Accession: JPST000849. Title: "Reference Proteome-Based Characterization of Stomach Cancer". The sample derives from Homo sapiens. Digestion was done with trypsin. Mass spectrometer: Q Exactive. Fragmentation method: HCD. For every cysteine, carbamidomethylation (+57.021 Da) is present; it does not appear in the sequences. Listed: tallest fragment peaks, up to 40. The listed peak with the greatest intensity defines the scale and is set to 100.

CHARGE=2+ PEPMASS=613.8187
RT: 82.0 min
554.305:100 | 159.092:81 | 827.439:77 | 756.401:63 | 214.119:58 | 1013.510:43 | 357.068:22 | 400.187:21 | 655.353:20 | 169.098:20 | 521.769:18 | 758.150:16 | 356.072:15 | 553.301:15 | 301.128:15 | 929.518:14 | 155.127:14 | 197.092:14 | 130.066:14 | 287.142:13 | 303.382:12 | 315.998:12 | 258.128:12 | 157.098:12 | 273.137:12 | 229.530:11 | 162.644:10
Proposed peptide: VNWATTPSSQK[Label:13C(6)15N(2)]
Est. probability: 0.99
Other candidates: none in contention
Precursor error: +3.7 ppm; Matched intensity: 70%; Bonds covered: 6 of 10; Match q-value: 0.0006; Precursor neutral mass: 1225.623 Da; Order taken from the database: V1-N2, P7-Q10
Assignments: y1 (155.127), W immonium (159.092), b2-NH3 (197.092), b2 (214.119), NW-CO internal (273.137), NW internal (301.128), PSSQ internal (400.187), y5 (554.305), y6 (655.353), y7 (756.401), y8 (827.439), y9 (1013.510)